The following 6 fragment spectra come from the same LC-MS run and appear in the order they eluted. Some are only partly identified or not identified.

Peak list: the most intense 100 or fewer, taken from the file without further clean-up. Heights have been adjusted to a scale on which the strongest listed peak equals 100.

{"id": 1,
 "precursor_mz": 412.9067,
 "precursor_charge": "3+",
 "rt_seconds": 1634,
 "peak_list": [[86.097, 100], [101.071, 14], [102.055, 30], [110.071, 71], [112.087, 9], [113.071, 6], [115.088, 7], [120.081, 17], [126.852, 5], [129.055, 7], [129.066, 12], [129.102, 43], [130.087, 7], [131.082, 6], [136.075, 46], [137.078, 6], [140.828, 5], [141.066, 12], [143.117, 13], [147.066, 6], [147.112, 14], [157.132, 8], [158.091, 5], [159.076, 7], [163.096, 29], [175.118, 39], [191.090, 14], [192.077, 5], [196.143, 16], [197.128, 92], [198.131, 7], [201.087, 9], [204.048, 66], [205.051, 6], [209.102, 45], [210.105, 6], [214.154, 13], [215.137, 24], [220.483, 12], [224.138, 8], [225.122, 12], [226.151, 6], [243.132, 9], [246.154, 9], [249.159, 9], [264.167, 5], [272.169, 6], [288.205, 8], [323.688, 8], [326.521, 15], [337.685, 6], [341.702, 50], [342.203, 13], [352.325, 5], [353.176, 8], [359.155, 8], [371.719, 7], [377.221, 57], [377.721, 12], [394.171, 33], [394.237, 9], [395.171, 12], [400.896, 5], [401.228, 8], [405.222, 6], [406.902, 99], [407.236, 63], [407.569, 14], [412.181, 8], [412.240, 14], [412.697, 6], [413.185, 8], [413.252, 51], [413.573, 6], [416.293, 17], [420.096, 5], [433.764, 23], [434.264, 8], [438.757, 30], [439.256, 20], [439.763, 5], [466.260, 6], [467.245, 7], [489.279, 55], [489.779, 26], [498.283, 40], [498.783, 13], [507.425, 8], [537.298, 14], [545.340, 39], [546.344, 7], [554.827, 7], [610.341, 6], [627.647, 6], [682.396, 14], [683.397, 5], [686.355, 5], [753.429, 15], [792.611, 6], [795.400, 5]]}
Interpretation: QLEIAHEKLR (prob. 99%)
Modifications: none
Formula: C54H93N17O16
Organism: Homo sapiens
Fragment annotation: y1 175.118, y2 288.205, y3 416.293, y4 545.340, y5 682.396, y5++ 341.702, y6 753.429, y6++ 377.221, y7++ 433.764, y8++ 498.283, y9++ 554.827, y1-NH3 158.091, y4-H2O++ 264.167, y8-H2O++ 489.279, b2-H2O 224.138, b2-NH3 225.122, b3-H2O 353.176, b4-H2O 466.260, b4-NH3 467.245, b5-H2O 537.298, b6-H2O++ 337.685, a1 101.071, a2 214.154, p-H2O+++ 406.902, internal-AH 209.102, internal-LE-CO 215.137, internal-LE 243.132, imm(L/I) 86.097, imm(E) 102.055, imm(H) 110.071, imm(R-NH3) 112.087, internal-AH isotope 210.105, y5++ isotope 342.203, y6++ isotope 377.721, p-H2O+++ isotope 407.236, p-H2O+++ 2nd isotope 407.569, y7++ isotope 434.264, y8-H2O++ isotope 489.779, y8++ isotope 498.783, y4 isotope 546.344, y5 isotope 683.397

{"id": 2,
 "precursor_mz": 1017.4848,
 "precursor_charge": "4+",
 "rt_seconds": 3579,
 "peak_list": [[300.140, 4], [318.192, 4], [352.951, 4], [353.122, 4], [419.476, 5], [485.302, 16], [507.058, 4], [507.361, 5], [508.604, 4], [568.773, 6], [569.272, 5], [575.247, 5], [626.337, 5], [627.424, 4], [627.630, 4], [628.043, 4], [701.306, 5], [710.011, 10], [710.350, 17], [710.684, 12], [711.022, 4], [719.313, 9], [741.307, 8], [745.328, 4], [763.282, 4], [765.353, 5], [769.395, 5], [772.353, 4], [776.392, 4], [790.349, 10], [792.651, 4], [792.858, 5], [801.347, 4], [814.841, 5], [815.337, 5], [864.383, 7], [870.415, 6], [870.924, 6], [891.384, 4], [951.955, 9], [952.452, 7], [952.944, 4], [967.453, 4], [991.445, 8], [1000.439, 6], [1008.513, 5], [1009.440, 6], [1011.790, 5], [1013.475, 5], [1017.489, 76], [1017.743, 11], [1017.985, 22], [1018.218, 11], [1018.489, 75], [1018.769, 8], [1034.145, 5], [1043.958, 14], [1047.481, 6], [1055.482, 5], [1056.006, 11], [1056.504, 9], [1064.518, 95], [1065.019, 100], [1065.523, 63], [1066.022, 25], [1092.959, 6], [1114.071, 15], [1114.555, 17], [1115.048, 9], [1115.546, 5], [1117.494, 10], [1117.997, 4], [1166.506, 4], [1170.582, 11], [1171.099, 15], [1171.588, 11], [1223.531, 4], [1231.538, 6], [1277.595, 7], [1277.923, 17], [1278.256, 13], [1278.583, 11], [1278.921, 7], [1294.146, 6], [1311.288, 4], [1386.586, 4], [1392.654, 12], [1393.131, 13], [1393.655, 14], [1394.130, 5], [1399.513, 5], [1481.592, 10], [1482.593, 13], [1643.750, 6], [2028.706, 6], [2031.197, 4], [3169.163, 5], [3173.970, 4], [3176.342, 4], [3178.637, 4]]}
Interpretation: VSGSSDSVATMNSEEFVLVPQYADDNSTKHEEKPQLK (prob. 90%)
Modifications: none
Formula: C173H272N46O65S
Organism: Homo sapiens
Fragment annotation: y4 485.302, y15++ 870.415, y16++ 951.955, y18++ 1064.518, y18+++ 710.011, y20++ 1170.582, b8 719.313, b9 790.349, b10 891.384, b13 1223.531, b15 1481.592, y18-NH3++ 1056.006, b8-H2O 701.306, b9-H2O 772.353, y18+++ isotope 710.350, y18+++ 2nd isotope 710.684, y18+++ 3rd isotope 711.022, y15++ isotope 870.924, y16++ isotope 952.452, y18-NH3++ isotope 1056.504, y18++ isotope 1065.019, y18++ 2nd isotope 1065.523, y18++ 3rd isotope 1066.022, b15 isotope 1482.593

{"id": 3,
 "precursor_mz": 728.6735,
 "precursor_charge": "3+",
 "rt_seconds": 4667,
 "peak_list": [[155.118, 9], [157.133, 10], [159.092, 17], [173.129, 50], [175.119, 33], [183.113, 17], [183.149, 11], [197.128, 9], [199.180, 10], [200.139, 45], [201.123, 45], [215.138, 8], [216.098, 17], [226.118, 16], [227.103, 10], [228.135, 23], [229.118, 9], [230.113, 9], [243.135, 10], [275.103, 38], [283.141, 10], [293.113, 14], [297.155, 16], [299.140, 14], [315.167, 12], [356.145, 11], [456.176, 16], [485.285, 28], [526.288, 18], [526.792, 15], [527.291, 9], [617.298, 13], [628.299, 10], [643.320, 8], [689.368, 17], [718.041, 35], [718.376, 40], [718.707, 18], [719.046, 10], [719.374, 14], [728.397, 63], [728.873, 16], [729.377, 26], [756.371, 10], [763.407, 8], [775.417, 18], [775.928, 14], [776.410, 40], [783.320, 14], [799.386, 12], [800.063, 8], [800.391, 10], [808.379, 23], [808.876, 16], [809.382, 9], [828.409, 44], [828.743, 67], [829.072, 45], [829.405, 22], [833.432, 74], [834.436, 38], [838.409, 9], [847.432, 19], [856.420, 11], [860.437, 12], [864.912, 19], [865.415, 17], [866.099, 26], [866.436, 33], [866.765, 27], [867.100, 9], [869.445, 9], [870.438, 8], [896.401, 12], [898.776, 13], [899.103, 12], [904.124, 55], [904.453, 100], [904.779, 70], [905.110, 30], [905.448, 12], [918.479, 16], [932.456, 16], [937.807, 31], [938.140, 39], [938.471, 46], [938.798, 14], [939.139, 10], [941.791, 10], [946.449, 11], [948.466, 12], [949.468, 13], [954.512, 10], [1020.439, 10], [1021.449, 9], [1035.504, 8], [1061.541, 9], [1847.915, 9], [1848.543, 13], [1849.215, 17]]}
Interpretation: [+42.0106]-SYYLSSENHLDPGPIYMR (prob. 90%)
Modifications: acetylation on the N-terminus
Formula: C98H142N24O31S
Organism: Homo sapiens
Fragment annotation: y1 175.119, y7 833.432, y8 948.466, y9 1061.541, y14++ 808.379, y15++ 864.912, y16++ 946.449, b2 293.113, b3 456.176, y4-NH3++ 283.141, y15-NH3++ 856.420, b2-H2O 275.103, y14++ isotope 808.876, y14++ 2nd isotope 809.382, y7 isotope 834.436, y15++ isotope 865.415, y8 isotope 949.468

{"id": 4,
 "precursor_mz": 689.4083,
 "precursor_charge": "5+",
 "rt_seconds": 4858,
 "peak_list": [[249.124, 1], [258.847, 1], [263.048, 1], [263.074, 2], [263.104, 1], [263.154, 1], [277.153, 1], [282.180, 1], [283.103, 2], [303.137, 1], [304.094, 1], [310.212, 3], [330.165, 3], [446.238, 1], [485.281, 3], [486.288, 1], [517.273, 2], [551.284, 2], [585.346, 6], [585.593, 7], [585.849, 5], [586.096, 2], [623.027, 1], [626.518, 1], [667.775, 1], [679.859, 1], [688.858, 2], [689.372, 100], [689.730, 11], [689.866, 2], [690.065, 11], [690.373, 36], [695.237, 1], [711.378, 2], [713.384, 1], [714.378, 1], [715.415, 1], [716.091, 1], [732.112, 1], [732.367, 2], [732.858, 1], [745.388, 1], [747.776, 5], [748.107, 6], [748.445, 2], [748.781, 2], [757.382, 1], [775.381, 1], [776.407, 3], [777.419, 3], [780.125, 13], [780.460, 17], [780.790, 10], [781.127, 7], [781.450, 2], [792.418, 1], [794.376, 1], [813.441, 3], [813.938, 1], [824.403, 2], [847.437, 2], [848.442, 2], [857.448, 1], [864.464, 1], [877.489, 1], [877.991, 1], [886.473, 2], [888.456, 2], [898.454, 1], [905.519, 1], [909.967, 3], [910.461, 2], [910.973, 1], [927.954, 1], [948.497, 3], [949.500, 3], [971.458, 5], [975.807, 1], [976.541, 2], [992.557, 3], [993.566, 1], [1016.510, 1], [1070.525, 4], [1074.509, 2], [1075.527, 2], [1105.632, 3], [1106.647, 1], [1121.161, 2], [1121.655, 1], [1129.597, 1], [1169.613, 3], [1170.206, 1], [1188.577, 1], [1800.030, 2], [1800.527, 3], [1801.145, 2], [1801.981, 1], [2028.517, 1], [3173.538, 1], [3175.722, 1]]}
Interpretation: KPPM[+15.9949]LQPLALPPGLSVHQALERVLRLPAVASK (prob. 60%); else anything else (prob. 40%)
Fragment annotation: y20+++ 715.415, y21++ 1121.161, y21+++ 747.776, y22+++ 780.125, b6 711.378, b9 992.557, b10 1105.632, y21+++ isotope 748.107, y21+++ 2nd isotope 748.445, y21+++ 3rd isotope 748.781, y22+++ isotope 780.460, y22+++ 2nd isotope 780.790, y22+++ 3rd isotope 781.127, b9 isotope 993.566, y21++ isotope 1121.655
Further peaks fit a co-eluting peptide: PLVVFCGLPYSGK [z=2] - b3 310.212, y5 551.284, y9 971.458, y10 1070.525

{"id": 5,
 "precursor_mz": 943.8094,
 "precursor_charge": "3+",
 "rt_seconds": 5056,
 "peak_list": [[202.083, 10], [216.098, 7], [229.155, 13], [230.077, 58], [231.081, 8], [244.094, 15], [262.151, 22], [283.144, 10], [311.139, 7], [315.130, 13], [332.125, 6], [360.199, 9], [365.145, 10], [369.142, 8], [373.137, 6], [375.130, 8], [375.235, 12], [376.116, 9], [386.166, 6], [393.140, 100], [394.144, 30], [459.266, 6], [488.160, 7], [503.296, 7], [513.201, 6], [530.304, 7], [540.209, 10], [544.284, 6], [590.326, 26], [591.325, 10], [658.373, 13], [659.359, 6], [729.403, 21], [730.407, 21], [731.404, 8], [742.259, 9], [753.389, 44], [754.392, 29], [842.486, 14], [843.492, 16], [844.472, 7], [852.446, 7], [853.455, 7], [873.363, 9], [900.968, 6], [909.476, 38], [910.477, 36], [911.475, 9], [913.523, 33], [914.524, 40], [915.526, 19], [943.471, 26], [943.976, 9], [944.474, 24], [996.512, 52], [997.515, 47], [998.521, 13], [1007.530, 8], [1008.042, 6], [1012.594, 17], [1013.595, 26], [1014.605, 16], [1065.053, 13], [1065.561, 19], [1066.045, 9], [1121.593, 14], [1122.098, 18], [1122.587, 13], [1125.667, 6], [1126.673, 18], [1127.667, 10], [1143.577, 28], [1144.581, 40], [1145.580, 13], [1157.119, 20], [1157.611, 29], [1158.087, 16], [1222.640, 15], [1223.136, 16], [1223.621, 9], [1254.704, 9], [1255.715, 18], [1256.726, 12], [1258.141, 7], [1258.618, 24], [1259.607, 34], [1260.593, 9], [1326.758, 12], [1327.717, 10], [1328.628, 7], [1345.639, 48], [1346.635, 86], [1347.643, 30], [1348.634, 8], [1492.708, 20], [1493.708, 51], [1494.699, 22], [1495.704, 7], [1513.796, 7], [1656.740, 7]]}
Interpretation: ANEAMAIDTLLISDELFRHQDVATR (prob. 90%)
Modifications: none
Formula: C121H197N35O41S
Organism: Homo sapiens
Fragment annotation: y17++ 1007.530, y18++ 1065.053, y19++ 1121.593, y20++ 1157.119, y21++ 1222.640, y22++ 1258.141, b3 315.130, b4 386.166, b11 1143.577, b4-NH3 369.142, y18++ isotope 1065.561, y19++ isotope 1122.098, y20++ isotope 1157.611, y21++ isotope 1223.136
Further peaks fit a co-eluting peptide: NEEDAAELVALAQAVNAR [z=2] - b2 244.094, y3 360.199, b3 373.137, y4 459.266, b4 488.160, y5 530.304, y7 729.403, y8 842.486, y9 913.523, y10 1012.594, y11 1125.667

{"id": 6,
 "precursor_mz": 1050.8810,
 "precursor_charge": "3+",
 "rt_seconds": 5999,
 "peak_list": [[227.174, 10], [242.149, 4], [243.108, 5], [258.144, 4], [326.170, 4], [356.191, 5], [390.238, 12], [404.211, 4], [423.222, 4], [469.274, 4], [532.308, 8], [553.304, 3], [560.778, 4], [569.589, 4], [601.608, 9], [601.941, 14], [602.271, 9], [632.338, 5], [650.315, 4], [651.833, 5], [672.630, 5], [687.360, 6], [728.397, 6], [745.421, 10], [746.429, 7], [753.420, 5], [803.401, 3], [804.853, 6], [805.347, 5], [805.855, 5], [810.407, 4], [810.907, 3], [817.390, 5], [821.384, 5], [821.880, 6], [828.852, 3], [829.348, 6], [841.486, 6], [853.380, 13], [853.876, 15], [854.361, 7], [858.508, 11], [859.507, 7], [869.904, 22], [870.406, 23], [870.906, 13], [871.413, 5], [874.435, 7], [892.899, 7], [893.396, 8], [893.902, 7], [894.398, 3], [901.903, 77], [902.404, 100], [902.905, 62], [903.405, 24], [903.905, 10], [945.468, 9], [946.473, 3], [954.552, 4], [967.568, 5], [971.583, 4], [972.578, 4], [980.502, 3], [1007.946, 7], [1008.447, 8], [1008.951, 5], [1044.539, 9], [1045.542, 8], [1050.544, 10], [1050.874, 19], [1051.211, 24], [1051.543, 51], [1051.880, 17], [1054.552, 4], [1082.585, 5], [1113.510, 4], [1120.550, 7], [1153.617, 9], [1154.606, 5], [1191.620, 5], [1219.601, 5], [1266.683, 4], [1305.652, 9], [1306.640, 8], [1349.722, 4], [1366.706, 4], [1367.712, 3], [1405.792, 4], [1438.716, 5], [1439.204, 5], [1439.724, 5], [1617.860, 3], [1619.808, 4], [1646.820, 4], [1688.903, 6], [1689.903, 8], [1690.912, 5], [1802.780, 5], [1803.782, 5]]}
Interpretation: SSQRQMVFGVVTAIDLLNFVAAQERDQK (prob. 90%)
Modifications: none
Formula: C137H224N40O43S
Organism: Homo sapiens
Fragment annotation: y6 803.401, y7 874.435, y8 945.468, y9 1044.539, y10 1191.620, y11 1305.652, y14 1646.820, b7 817.390, b10 1120.550, b10++ 560.778, b11 1219.601, b15 1619.808, b15++ 810.407, b18++ 980.502, b26++ 1438.716, y2-NH3 258.144, b12-H2O++ 651.833, b13-H2O++ 687.360, p+++ 1050.874, b15++ isotope 810.907, y8 isotope 946.473, y9 isotope 1045.542, p+++ isotope 1051.211, p+++ 2nd isotope 1051.543, p+++ 3rd isotope 1051.880

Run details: The sample originates from Homo sapiens. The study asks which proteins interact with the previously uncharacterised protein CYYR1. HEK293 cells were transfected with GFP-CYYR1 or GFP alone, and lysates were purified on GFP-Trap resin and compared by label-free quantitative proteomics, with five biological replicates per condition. Protein digestion was performed with trypsin. Instrument: Q Exactive HF-X, HCD.